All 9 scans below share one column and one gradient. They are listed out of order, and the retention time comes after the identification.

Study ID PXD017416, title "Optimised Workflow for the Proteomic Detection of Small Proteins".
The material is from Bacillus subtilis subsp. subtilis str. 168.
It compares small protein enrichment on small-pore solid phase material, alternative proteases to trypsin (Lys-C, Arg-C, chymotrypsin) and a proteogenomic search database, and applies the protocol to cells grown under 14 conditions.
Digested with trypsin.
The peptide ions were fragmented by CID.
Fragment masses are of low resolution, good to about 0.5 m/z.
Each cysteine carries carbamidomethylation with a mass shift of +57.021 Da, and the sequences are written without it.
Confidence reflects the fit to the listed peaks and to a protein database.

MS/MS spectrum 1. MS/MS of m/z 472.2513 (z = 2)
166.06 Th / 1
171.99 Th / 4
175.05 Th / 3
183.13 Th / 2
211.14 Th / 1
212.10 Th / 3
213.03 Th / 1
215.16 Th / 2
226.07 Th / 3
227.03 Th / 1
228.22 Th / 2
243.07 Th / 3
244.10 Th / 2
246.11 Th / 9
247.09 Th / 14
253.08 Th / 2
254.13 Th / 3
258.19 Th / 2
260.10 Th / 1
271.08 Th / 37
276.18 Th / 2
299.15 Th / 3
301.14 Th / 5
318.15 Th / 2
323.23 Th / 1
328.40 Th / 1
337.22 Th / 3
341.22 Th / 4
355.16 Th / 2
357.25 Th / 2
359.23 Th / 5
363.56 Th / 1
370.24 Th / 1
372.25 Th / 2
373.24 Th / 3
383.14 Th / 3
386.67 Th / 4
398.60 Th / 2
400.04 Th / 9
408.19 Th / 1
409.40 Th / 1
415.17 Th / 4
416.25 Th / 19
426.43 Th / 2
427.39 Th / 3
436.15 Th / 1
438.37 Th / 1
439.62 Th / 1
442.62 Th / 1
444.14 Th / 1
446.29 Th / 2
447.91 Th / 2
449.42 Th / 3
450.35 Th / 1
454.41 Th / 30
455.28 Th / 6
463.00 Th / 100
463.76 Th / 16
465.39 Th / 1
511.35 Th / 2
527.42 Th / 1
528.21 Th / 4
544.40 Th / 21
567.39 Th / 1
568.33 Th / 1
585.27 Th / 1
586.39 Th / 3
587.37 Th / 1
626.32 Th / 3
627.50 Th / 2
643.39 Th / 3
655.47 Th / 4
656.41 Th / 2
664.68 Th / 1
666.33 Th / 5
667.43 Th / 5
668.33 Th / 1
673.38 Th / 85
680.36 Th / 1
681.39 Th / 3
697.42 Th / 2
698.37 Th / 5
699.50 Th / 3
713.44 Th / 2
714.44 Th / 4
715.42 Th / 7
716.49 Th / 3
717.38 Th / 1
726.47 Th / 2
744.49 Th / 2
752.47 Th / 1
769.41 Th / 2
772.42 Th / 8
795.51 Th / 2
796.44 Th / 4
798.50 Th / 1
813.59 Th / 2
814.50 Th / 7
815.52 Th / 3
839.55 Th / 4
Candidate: NGVEQGLAR - almost certain
Peaks accounted for: 175.05 is y1, 246.11 is y2, 359.23 is y3, 416.25 is y4, 544.40 is y5, 673.38 is y6, 337.22 is y6 2+, 772.42 is y7, 386.67 is y7 2+, 171.99 is b2, 271.08 is b3, 400.04 is b4, 528.21 is b5, 698.37 is b7, 769.41 is b8, 341.22 is y3-H2O, 254.13 is b3-NH3, 383.14 is b4-NH3, 681.39 is b7-NH3, 243.07 is a3, 463.00 is parent-H2O 2+, 699.50 is b7 isotope
Retention time: 22.4 min

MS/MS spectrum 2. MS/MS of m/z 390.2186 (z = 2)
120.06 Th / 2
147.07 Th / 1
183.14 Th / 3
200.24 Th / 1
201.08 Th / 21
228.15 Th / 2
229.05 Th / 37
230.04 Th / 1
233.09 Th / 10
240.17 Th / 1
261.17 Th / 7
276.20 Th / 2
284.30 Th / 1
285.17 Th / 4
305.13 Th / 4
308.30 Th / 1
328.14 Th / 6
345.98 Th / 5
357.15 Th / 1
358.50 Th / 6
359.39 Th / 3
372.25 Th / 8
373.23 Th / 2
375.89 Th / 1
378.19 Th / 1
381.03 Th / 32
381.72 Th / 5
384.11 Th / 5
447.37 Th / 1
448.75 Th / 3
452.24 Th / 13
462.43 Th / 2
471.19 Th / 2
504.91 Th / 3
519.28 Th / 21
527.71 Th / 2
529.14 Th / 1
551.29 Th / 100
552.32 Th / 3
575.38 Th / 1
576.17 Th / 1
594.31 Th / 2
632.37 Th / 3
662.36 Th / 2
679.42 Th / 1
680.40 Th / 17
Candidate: VEVFGTK - almost certain
Peaks accounted for: 305.13 is y3, 452.24 is y4, 551.29 is y5, 680.40 is y6, 229.05 is b2, 328.14 is b3, 201.08 is a2, 381.03 is parent-H2O 2+, 552.32 is y5 isotope
Retention time: 38.3 min

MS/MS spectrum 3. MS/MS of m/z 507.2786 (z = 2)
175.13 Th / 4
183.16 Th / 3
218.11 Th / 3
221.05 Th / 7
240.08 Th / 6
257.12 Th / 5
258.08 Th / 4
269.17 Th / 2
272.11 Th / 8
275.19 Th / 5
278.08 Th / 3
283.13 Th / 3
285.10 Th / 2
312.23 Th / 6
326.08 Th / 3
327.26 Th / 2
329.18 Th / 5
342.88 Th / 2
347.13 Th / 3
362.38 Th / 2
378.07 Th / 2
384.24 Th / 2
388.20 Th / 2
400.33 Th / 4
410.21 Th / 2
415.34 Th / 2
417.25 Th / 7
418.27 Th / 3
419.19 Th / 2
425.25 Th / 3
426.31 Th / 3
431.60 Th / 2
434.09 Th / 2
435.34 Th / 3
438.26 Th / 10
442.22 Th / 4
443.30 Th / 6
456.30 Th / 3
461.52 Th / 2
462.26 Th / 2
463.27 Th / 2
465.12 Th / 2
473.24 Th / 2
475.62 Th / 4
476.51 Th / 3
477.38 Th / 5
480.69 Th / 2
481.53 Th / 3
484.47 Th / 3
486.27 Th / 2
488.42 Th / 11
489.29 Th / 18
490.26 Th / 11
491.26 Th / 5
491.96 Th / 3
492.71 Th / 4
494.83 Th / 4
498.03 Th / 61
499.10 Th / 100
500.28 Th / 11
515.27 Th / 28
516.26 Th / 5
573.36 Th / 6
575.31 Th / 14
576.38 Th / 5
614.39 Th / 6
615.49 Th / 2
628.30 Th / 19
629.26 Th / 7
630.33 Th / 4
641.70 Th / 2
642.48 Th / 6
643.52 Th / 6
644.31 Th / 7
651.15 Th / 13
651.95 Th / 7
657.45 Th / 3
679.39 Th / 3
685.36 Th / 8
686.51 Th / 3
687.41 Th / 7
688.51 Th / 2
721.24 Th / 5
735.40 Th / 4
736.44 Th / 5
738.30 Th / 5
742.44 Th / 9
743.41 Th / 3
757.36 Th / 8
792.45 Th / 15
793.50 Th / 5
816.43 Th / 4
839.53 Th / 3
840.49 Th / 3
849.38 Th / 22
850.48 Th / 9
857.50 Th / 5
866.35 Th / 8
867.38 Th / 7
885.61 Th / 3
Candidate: RDKDGIPGR - almost certain
Peaks accounted for: 175.13 is y1, 329.18 is y3, 442.22 is y4, 614.39 is y6, 742.44 is y7, 857.50 is y8, 272.11 is b2, 515.27 is b4, 685.36 is b6, 425.25 is y4-NH3, 498.03 is parent-H2O 2+, 516.26 is b4 isotope, 615.49 is y6 isotope, 686.51 is b6 isotope, 743.41 is y7 isotope
Retention time: 11.4 min

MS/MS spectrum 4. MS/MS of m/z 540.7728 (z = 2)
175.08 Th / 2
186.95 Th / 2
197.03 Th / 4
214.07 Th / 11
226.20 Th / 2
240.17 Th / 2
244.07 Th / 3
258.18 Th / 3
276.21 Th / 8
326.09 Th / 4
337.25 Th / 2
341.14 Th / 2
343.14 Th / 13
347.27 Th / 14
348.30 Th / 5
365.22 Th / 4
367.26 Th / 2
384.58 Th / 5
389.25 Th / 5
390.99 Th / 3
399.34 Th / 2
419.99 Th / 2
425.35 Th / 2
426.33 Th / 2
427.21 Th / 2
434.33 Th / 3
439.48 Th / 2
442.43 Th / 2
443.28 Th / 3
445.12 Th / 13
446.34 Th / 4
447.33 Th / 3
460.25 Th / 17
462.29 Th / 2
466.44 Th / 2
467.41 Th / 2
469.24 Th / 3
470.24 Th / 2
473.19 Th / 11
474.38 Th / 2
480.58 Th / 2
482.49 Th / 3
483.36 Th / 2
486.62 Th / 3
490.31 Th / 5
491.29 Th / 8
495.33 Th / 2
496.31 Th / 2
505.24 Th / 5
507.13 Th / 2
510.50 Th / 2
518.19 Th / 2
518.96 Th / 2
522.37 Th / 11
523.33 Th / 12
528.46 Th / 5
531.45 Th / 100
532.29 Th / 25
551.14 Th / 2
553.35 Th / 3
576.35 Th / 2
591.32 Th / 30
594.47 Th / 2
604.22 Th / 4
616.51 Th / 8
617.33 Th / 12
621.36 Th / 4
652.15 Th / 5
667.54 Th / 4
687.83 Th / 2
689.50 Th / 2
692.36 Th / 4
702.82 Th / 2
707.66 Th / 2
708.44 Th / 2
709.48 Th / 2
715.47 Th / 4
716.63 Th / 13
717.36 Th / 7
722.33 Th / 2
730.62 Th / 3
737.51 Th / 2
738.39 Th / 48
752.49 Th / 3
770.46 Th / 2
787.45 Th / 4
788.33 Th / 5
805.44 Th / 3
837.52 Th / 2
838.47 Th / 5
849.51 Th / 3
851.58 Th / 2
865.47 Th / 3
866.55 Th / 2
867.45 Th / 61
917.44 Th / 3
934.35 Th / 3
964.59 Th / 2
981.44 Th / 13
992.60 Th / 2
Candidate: VNEFMAIEK - almost certain
Peaks accounted for: 276.21 is y2, 389.25 is y3, 460.25 is y4, 591.32 is y5, 738.39 is y6, 867.45 is y7, 981.44 is y8, 214.07 is b2, 343.14 is b3, 490.31 is b4, 621.36 is b5, 692.36 is b6, 805.44 is b7, 934.35 is b8, 258.18 is y2-H2O, 443.28 is y4-NH3, 849.51 is y7-H2O, 197.03 is b2-NH3, 326.09 is b3-NH3, 473.19 is b4-NH3, 604.22 is b5-NH3, 787.45 is b7-H2O, 788.33 is b7-NH3, 917.44 is b8-NH3, 531.45 is parent-H2O 2+, 474.38 is b4-NH3 isotope
Retention time: 63.8 min

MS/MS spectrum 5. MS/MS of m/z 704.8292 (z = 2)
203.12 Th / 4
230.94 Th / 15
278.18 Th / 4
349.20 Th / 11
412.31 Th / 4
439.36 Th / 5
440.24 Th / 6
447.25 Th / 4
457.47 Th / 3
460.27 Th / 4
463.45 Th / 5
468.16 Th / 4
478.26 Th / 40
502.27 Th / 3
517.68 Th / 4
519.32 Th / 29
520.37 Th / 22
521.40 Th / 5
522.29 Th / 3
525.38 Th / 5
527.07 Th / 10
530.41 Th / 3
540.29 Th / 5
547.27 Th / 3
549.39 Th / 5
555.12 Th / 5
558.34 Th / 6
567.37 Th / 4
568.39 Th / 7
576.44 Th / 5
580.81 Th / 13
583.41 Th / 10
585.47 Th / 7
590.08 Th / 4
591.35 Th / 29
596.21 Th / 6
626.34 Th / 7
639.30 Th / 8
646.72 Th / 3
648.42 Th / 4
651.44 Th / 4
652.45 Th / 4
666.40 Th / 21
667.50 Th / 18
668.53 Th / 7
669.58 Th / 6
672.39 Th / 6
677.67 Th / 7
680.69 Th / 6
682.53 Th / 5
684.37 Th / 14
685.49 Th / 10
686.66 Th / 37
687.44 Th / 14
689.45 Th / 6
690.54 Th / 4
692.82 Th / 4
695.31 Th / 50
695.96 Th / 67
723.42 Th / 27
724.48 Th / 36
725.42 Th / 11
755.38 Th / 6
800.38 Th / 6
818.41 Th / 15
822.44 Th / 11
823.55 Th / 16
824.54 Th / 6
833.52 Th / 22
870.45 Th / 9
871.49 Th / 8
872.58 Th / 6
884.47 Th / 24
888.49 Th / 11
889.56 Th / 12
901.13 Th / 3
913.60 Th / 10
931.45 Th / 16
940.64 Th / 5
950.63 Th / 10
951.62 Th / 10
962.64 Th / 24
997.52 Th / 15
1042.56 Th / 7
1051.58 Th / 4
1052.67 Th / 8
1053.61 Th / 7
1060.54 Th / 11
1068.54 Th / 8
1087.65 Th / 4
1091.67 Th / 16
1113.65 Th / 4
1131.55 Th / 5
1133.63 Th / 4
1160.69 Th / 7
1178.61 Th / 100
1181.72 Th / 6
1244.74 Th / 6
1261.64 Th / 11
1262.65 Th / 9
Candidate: TESEEEILEAMK - almost certain
Peaks accounted for: 278.18 is y2, 349.20 is y3, 478.26 is y4, 591.35 is y5, 833.52 is y7, 962.64 is y8, 1091.67 is y9, 1178.61 is y10, 447.25 is b4, 818.41 is b7, 931.45 is b8, 1060.54 is b9, 1131.55 is b10, 460.27 is y4-H2O, 1160.69 is y10-H2O, 580.81 is y10-H2O 2+, 558.34 is b5-H2O, 800.38 is b7-H2O, 1042.56 is b9-H2O, 203.12 is a2, 695.96 is parent-H2O 2+
Retention time: 84.1 min

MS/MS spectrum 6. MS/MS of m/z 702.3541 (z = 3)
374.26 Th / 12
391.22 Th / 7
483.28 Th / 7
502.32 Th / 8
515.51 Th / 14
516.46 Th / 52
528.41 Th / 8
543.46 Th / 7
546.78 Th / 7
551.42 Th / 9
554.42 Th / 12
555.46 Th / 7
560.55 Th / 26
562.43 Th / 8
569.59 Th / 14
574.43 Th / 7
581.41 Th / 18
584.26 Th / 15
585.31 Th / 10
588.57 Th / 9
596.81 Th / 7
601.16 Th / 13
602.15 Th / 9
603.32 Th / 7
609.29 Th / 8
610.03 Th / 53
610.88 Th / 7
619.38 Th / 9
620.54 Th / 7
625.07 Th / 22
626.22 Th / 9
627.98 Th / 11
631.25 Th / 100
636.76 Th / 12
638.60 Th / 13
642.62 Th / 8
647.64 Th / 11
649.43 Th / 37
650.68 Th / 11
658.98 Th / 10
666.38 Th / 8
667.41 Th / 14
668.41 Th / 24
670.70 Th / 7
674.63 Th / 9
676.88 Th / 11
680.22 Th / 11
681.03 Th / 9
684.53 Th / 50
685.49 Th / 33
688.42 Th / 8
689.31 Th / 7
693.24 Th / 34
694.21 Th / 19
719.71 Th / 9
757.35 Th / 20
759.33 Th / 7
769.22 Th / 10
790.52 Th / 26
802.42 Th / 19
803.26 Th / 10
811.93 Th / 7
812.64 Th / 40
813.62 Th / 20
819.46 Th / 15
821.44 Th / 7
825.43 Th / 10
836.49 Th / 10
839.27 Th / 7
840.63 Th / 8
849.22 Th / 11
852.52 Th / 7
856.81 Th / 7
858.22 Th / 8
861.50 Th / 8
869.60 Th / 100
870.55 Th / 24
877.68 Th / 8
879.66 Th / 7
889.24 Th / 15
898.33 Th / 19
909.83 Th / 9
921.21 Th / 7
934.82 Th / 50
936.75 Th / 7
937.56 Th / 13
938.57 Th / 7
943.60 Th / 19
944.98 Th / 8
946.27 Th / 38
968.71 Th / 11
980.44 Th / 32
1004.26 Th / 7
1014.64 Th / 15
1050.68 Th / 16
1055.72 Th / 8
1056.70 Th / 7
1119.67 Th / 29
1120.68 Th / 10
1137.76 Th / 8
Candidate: FYGWNPATLSVGYFQNIK - almost certain
Peaks accounted for: 374.26 is y3, 502.32 is y4, 649.43 is y5, 812.64 is y6, 869.60 is y7, 968.71 is y8, 1055.72 is y9, 528.41 is y9 2+, 719.71 is y13 2+, 898.33 is y16 2+, 554.42 is b4, 668.41 is b5, 836.49 is b7, 937.56 is b8, 1050.68 is b9, 1137.76 is b10, 569.59 is b10 2+, 647.64 is b12 2+, 802.42 is b14 2+, 980.44 is b17 2+, 852.52 is y7-NH3, 819.46 is b7-NH3, 610.03 is b11-H2O 2+, 813.62 is y6 isotope, 870.55 is y7 isotope, 938.57 is b8 isotope
Retention time: 135.0 min

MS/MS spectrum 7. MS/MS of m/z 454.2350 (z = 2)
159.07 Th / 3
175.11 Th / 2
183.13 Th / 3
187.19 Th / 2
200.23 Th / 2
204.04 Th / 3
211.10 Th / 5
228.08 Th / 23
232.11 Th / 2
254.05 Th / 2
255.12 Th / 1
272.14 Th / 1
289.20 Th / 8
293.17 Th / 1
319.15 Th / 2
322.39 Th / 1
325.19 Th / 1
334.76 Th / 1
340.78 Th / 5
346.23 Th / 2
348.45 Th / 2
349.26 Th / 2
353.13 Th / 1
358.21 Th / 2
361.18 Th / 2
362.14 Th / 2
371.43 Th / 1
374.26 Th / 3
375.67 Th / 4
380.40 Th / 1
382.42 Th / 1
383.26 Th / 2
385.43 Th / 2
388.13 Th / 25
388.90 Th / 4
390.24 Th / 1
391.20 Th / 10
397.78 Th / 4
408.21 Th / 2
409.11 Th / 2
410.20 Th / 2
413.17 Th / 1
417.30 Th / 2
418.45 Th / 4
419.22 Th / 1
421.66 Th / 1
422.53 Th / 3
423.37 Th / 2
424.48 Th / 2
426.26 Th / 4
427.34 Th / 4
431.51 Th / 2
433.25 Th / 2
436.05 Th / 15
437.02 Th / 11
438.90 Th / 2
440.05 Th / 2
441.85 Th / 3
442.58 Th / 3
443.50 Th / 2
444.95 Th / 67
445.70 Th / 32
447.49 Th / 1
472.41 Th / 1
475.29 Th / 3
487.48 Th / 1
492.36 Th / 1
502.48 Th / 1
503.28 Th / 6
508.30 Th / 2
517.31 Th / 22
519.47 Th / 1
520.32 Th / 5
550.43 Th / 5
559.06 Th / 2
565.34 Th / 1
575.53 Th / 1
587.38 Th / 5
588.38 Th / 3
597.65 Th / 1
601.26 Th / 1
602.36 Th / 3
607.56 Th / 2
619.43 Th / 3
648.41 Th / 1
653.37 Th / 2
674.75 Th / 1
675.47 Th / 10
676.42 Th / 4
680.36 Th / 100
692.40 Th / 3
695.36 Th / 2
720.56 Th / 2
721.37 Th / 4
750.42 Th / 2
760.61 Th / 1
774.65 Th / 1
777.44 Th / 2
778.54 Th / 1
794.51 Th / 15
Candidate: INYEVNR - almost certain
Peaks accounted for: 289.20 is y2, 388.13 is y3, 517.31 is y4, 680.36 is y5, 340.78 is y5 2+, 794.51 is y6, 397.78 is y6 2+, 228.08 is b2, 391.20 is b3, 520.32 is b4, 619.43 is b5, 211.10 is b2-NH3, 374.26 is b3-NH3, 503.28 is b4-NH3, 602.36 is b5-NH3, 444.95 is parent-H2O 2+
Retention time: 27.9 min

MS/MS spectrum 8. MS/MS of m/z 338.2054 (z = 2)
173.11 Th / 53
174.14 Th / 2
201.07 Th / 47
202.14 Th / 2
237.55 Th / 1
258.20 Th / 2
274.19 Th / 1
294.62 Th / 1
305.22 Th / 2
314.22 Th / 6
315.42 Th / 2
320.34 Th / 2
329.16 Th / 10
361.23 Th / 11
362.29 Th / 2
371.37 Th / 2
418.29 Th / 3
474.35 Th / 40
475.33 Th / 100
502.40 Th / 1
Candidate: SLGLTGK - highly likely
Peaks accounted for: 305.22 is y3, 418.29 is y4, 475.33 is y5, 201.07 is b2, 173.11 is a2, 329.16 is parent-H2O 2+
Retention time: 25.8 min

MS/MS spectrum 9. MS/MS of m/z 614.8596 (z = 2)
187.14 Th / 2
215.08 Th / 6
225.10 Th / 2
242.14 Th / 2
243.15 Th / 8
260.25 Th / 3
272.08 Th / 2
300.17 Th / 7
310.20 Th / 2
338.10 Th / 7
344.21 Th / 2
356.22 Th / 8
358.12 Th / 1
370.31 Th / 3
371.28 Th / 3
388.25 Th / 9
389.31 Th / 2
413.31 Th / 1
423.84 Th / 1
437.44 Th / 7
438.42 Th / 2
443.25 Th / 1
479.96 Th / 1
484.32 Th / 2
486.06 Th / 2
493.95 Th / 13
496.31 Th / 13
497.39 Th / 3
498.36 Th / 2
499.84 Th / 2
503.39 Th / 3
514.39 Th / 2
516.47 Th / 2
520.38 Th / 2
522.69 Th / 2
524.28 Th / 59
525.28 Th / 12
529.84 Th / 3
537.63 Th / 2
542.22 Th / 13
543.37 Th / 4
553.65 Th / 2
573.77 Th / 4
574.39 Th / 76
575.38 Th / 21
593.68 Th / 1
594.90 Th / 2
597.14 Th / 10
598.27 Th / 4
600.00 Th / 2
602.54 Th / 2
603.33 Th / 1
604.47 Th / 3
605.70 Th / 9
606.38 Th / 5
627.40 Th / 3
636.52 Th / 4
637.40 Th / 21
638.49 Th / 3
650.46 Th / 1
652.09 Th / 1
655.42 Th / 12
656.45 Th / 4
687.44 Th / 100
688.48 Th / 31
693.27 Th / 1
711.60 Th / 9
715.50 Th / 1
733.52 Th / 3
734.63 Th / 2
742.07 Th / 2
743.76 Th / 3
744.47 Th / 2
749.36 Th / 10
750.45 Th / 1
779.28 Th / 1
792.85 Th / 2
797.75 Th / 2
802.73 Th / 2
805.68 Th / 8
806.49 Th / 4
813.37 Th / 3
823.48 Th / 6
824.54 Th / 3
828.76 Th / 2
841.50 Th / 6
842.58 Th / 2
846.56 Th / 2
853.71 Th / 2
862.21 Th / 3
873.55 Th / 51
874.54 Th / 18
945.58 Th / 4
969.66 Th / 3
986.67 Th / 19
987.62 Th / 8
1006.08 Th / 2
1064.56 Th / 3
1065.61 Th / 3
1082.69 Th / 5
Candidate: ELLWIWQLK - almost certain
Peaks accounted for: 260.25 is y2, 388.25 is y3, 574.39 is y4, 687.44 is y5, 344.21 is y5 2+, 873.55 is y6, 986.67 is y7, 493.95 is y7 2+, 243.15 is b2, 356.22 is b3, 542.22 is b4, 655.42 is b5, 841.50 is b6, 370.31 is y3-H2O, 225.10 is b2-H2O, 524.28 is b4-H2O, 637.40 is b5-H2O, 823.48 is b6-H2O, 1064.56 is b8-H2O, 215.08 is a2, 627.40 is a5, 605.70 is parent-H2O 2+, 389.31 is y3 isotope, 525.28 is b4-H2O isotope, 543.37 is b4 isotope, 575.38 is y4 isotope, 638.49 is b5-H2O isotope, 656.45 is b5 isotope, 688.48 is y5 isotope, 824.54 is b6-H2O isotope, 842.58 is b6 isotope, 874.54 is y6 isotope, 987.62 is y7 isotope
Retention time: 142.2 min